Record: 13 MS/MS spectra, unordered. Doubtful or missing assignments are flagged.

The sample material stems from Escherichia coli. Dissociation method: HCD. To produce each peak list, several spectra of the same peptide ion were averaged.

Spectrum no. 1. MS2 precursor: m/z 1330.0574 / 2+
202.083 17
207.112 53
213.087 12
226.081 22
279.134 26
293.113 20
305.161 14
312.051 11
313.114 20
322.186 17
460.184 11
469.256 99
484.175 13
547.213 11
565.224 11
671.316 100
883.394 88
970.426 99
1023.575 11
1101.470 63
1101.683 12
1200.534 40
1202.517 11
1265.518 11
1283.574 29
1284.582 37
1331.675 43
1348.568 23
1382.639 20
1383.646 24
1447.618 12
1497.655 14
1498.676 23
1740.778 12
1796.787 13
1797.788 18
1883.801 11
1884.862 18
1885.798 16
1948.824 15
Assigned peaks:
* 322.186 = y2 +FR
* 469.256 = y3 +F
* 671.316 = y5 +SD
* 883.394 = y7 +PD
* 1101.470 = y9 +MS
* 1200.534 = y10 +V
* 565.224 = b5
* 305.161 = y2-NH3
* 1283.574 = y11-CH4SO
* 1382.639 = y12-CH4SO
* 1497.655 = y13-CH4SO
* 1796.787 = y16-CH4SO
* 1883.801 = y17-CH4SO
* 460.184 = b4-H2O
* 547.213 = b5-H2O
* 207.112 = a2
* 202.083 = int(NS)
* 213.087 = int(PD)
* 293.113 = int(YE)
* 1284.582 = y11-CH4SO iso1
* 1383.646 = y12-CH4SO iso1
* 1498.676 = y13-CH4SO iso1
* 1797.788 = y16-CH4SO iso1
What it could be:
1) AYENSFSGNQDVM(ox)VMSPDSDFFR, probable, 90%

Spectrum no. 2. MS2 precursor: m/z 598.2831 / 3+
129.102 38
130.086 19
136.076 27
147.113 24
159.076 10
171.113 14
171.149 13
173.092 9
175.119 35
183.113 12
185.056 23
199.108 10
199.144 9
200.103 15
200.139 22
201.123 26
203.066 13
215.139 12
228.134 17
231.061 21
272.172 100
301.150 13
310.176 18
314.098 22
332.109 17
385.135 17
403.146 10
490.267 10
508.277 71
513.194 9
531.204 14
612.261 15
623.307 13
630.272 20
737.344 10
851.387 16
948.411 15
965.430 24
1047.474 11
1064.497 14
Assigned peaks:
* 147.113 = y1 +K
* 310.176 = y2 +Y
* 508.277 = y4 +PT
* 623.307 = y5 +D
* 737.344 = y6 +N
* 851.387 = y7 +N
* 965.430 = y8 +N
* 1064.497 = y9 +V
* 231.061 = b2 +DD
* 332.109 = b3 +T
* 403.146 = b4 +A
* 531.204 = b5 +Q
* 630.272 = b6 +V
* 129.102 = y1-H2O
* 130.086 = y1-NH3
* 490.267 = y4-H2O
* 948.411 = y8-NH3
* 1047.474 = y9-NH3
* 314.098 = b3-H2O
* 385.135 = b4-H2O
* 513.194 = b5-H2O
* 612.261 = b6-H2O
* 203.066 = a2
* 171.113 = int(PT-CO)
* 171.149 = int(VV-CO)
* 173.092 = int(TA)
* 199.108 = int(PT)
* 199.144 = int(VV)
* 200.103 = int(AQ)
* 200.139 = int(QV-CO)
* 228.134 = int(QV)
* 301.150 = int(TAQ)
* 136.076 = Y immonium
What it could be:
1) DDTAQVVVNNNDPTYK, confident, 99%

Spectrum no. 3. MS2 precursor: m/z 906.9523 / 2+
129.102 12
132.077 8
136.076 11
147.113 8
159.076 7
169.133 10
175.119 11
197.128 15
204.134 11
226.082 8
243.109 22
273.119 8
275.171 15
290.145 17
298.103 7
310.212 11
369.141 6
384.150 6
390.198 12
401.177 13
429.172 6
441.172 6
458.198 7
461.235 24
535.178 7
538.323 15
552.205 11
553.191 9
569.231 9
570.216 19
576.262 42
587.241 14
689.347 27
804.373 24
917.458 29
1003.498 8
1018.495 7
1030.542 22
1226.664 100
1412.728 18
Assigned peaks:
* 147.113 = y1 +K
* 204.134 = y2 +G
* 275.171 = y3 +A
* 390.198 = y4 +D
* 461.235 = y5 +A
* 576.262 = y6 +N(deam)
* 689.347 = y7 +I
* 804.373 = y8 +D
* 917.458 = y9 +L
* 1030.542 = y10 +I
* 1226.664 = y12 +PV
* 1412.728 = y14 +GE
* 159.076 = b2 +AS
* 273.119 = b3 +N
* 401.177 = b4 +Q
* 458.198 = b5 +G
* 587.241 = b6 +E
* 129.102 = y1-H2O
* 384.150 = b4-NH3
* 441.172 = b5-NH3
* 569.231 = b6-H2O
* 570.216 = b6-NH3
* 169.133 = int(PV-CO)
* 197.128 = int(PV)
* 243.109 = int(NQ)
* 310.212 = int(PVI)
* 429.172 = int(NQGE)
* 538.323 = int(PVILD)
What it could be:
1) ASNQGEPVILDIN(deam)ADAGK, confident, 99%

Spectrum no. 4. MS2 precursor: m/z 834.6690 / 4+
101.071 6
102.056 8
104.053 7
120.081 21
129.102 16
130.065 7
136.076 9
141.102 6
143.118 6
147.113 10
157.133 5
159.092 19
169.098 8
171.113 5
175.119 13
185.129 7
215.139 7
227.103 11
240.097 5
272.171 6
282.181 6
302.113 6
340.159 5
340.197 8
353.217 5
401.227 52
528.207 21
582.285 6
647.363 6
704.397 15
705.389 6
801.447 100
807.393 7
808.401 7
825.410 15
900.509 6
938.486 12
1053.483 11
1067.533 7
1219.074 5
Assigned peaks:
* 147.113 = y1 +K
* 647.363 = y6
* 704.397 = y7 +G
* 801.447 = y8 +P
* 401.227 = y8++
* 900.509 = y9 +V
* 807.393 = y14++
* 169.098 = b2 +AP
* 282.181 = b3 +L
* 353.217 = b4 +A
* 582.285 = b6 +NN(deam)
* 825.410 = b9 +GSV
* 938.486 = b10 +L
* 1067.533 = b11 +E
* 129.102 = y1-H2O
* 141.102 = a2
* 157.133 = int(LA-CO)
* 185.129 = int(LA)
* 215.139 = int(LT)
* 227.103 = int(PE)
* 302.113 = int(WD)
* 340.159 = int(PGGQ)
* 340.197 = int(PNK)
* 528.207 = int(PEWD)
* 101.071 = Q immonium
* 102.056 = E immonium
* 159.092 = W immonium
* 705.389 = y7 iso1
What it could be:
1) APLANN(deam)GSVLEQSTPNKWPEWDVPGGQLTTK, likely, 80%
2) APLAN(deam)NGSVLEQSTPNKWPEWDVPGGQLTTK, unlikely, 10%
These differ only in where the modification sits.

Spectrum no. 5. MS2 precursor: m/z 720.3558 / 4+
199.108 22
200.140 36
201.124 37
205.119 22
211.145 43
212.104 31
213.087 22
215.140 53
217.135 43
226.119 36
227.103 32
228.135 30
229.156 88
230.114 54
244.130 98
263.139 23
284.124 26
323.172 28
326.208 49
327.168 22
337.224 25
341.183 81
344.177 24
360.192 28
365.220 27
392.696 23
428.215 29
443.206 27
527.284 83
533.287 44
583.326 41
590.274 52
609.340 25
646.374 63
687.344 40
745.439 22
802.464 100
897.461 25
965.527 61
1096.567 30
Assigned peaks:
* 533.287 = y4
* 646.374 = y5 +L
* 745.439 = y6 +V
* 802.464 = y7 +G
* 965.527 = y8 +Y
* 1096.567 = y9 +M
* 443.206 = b4
* 590.274 = b5 +F
* 392.696 = b7++ +PP
* 897.461 = b8 +L
* 212.104 = int(TGA-H2O)
* 230.114 = int(TGA)
* 284.124 = int(GEP)
* 327.168 = int(PTGA)
What it could be:
1) AYHAFPPLTNSAGEPTGAMYGVLNMLR, probable, 90%

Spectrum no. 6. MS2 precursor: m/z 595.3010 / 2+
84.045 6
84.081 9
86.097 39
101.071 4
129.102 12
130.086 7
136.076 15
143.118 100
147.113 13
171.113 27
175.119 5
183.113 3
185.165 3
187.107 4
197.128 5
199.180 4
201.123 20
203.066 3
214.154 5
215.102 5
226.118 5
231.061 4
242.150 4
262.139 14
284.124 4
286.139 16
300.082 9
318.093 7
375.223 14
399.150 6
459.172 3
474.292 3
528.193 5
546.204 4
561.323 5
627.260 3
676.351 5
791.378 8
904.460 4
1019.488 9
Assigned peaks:
* 147.113 = y1 +K
* 262.139 = y2 +D
* 375.223 = y3 +L
* 474.292 = y4 +V
* 561.323 = y5 +S
* 676.351 = y6 +D
* 791.378 = y7 +D
* 904.460 = y8 +L
* 1019.488 = y9 +D
* 171.113 = b2 +AV
* 286.139 = b3 +D
* 129.102 = y1-H2O
* 130.086 = y1-NH3
* 143.118 = a2
* 187.107 = int(SV)
* 203.066 = int(DS)
* 215.102 = int(VD)
* 231.061 = int(DD)
* 300.082 = int(DDS-H2O)
* 318.093 = int(DDS)
* 459.172 = int(DLDD)
* 84.081 = K-NH3 immonium
* 86.097 = L/I immonium
What it could be:
1) AVDLDDSVLDK, confident, 99%

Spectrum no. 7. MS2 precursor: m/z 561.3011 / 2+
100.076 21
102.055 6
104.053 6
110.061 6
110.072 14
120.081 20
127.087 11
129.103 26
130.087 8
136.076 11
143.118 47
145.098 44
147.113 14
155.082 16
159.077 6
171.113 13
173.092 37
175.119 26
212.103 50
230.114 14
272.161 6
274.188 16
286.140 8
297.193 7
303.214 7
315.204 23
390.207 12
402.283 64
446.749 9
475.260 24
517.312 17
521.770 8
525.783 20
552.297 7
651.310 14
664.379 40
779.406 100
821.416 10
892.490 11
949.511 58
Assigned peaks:
* 147.113 = y1 +K
* 303.214 = y2 +R
* 402.283 = y3 +V
* 517.312 = y4 +D
* 664.379 = y5 +F
* 779.406 = y6 +D
* 390.207 = y6++
* 892.490 = y7 +I
* 446.749 = y7++
* 949.511 = y8 +G
* 475.260 = y8++
* 525.783 = y9++ +T
* 173.092 = b2 +AT
* 230.114 = b3 +G
* 129.103 = y1-H2O
* 130.087 = y1-NH3
* 155.082 = b2-H2O
* 212.103 = b3-H2O
* 145.098 = a2
* 552.297 = p-H2O++
* 143.118 = int(GI-CO)
* 159.077 = int(TG)
* 171.113 = int(GI)
* 272.161 = int(TGI)
* 286.140 = int(GID)
* 120.081 = F immonium
What it could be:
1) ATGIDFDVRK, confident, 99%

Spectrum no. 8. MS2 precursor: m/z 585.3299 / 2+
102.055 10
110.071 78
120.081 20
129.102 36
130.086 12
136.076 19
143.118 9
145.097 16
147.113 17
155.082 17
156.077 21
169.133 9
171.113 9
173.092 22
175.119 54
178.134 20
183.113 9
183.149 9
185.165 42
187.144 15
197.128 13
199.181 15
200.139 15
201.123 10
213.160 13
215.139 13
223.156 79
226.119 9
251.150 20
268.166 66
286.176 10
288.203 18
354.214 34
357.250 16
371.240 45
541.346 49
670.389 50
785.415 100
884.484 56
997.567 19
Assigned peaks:
* 175.119 = y1 +R
* 371.240 = y3 +PV
* 541.346 = y5 +GI
* 670.389 = y6 +E
* 785.415 = y7 +D
* 884.484 = y8 +V
* 997.567 = y9 +L
* 173.092 = b2 +AT
* 286.176 = b3 +L
* 354.214 = y3-NH3
* 155.082 = b2-H2O
* 268.166 = b3-H2O
* 145.097 = a2
* 143.118 = int(GI-CO)
* 169.133 = int(PV-CO)
* 171.113 = int(GI)
* 185.165 = int(LV-CO)
* 187.144 = int(TL-CO)
* 197.128 = int(PV)
* 213.160 = int(LV)
* 215.139 = int(TL)
* 102.055 = E immonium
What it could be:
1) ATLVDEGIPVR, confident, 99%

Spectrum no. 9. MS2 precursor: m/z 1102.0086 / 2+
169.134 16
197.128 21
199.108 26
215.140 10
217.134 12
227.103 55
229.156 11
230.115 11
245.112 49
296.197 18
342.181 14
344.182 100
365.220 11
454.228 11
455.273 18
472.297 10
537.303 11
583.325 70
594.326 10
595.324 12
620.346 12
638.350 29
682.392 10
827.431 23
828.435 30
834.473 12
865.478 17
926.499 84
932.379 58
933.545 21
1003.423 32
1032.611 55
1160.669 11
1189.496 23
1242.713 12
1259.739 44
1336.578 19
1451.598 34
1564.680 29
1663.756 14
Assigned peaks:
* 932.379 = y7
* 1003.423 = y8 +A
* 1189.496 = y9 +W
* 1336.578 = y10 +F
* 1451.598 = y11 +D
* 1564.680 = y12 +I
* 1663.756 = y13 +V
What it could be:
1) DDLPVVIDFWAPWC(cam)GPC(cam)R, probable, 90%

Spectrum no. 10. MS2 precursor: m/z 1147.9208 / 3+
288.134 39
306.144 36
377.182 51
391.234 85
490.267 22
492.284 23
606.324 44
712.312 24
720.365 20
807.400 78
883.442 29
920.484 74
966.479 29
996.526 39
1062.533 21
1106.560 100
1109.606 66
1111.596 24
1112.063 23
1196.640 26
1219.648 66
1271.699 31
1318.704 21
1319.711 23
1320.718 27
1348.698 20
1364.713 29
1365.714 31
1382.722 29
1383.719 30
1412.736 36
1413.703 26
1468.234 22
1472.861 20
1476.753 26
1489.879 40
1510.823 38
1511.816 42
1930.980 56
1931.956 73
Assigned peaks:
* 391.234 = y3 +PFK
* 492.284 = y4 +T
* 606.324 = y5 +N
* 1319.711 = y11
* 1931.956 = y17
* 966.479 = y17++
* 1348.698 = y23++
* 1412.736 = y25++ +GA
* 1476.753 = y26++ +Q
* 306.144 = b3 +ASF
* 377.182 = b4 +A
* 490.267 = b5 +L
* 883.442 = b9
* 996.526 = b10 +L
* 1109.606 = b11 +L
* 1196.640 = b12 +S
* 1382.722 = b13 +W
* 1510.823 = b14 +K
* 1468.234 = y26-NH3++
* 288.134 = b3-H2O
* 1364.713 = b13-H2O
* 1365.714 = b13-NH3
* 1320.718 = y11 iso1
* 1383.719 = b13 iso1
* 1511.816 = b14 iso1
What it could be:
1) ASFALQGAHLLSWKPAGEEEVLWLSN(deam)NTPFK, probable, 95%
2) ASFALQGAHLLSWKPAGEEEVLWLSNN(deam)TPFK, unlikely, 5%
These differ only in where the modification sits.

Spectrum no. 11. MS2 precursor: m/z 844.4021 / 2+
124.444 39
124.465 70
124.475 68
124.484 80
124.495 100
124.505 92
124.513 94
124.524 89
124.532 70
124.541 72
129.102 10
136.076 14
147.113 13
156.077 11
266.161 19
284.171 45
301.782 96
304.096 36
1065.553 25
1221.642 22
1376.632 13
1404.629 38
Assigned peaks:
* 147.113 = y1 +K
* 284.171 = y2 +H
* 1065.553 = y10
* 1221.642 = y12 +GV
* 304.096 = b3 +DGM
* 1404.629 = b14
* 129.102 = y1-H2O
* 266.161 = y2-H2O
* 1376.632 = a14
* 136.076 = Y immonium
What it could be:
1) DGMYGVANRPNGTAHK, probable, 90%

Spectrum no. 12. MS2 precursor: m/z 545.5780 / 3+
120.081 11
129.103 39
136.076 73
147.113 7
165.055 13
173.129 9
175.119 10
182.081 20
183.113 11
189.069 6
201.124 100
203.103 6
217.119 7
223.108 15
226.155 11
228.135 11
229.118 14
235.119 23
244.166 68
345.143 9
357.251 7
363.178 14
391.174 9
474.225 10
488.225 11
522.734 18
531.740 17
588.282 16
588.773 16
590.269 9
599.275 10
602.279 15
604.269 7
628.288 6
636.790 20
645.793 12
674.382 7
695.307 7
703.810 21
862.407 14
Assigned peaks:
* 182.081 = y1 +Y
* 345.143 = y2 +Y
* 588.773 = y9++
* 703.810 = y11++ +TE
* 229.118 = b2 +DL
* 602.279 = b10++
* 645.793 = b11++ +S
* 862.407 = b7-H2O
* 636.790 = b11-H2O++
* 201.124 = a2
* 136.076 = Y immonium
What it could be:
1) DLTEHQRGEHSYY, probable, 90%

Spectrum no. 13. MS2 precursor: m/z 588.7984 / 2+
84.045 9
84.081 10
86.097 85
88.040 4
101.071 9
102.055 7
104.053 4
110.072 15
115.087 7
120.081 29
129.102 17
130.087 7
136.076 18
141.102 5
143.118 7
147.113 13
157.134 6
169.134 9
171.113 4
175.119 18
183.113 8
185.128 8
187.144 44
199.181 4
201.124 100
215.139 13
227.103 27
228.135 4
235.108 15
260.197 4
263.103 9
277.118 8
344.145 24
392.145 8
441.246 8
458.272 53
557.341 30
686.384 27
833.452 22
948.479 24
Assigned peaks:
* 175.119 = y1 +R
* 458.272 = y4 +PVS
* 557.341 = y5 +V
* 686.384 = y6 +E
* 833.452 = y7 +F
* 948.479 = y8 +D
* 344.145 = b3 +DLD
* 441.246 = y4-NH3
* 88.040 = a1
* 201.124 = a2
* 235.108 = int(DF-CO)
* 263.103 = int(DF)
* 277.118 = int(FE)
* 392.145 = int(DFE)
* 84.045 = E-H2O immonium
* 86.097 = L/I immonium
* 102.055 = E immonium
* 120.081 = F immonium
What it could be:
1) DLDFEVPVSR, confident, 99%